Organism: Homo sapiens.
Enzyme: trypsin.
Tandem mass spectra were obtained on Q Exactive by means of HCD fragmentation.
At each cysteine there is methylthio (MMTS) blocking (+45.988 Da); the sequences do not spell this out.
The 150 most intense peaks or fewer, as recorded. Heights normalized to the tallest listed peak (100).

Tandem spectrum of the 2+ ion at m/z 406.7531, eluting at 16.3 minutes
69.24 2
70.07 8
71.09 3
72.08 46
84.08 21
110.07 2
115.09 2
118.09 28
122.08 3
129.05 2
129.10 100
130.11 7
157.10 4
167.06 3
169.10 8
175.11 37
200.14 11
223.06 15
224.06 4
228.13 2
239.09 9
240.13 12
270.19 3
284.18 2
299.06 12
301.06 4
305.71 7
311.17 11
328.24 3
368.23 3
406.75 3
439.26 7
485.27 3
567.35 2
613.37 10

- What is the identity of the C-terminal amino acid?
  Valine (V)

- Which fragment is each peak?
  72.08 (imm. V); 175.11 (y2); 118.09 (y1); 84.08 (imm. K-NH3); 240.13 (int(PAA)); 311.17 (int(PAAA)); 200.14 (b2); 613.37 (y7); 70.07 (imm. P); 157.10 (y2-H2O); 485.27 (y6); 328.24 (b3); 368.23 (int(KPAA)); 567.35 (b6); 284.18 (b6 2+); 228.13 (y3-H2O)

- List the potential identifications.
  AKKPAAAGV
Reliability: 98%

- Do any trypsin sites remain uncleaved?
  1 found, after K2.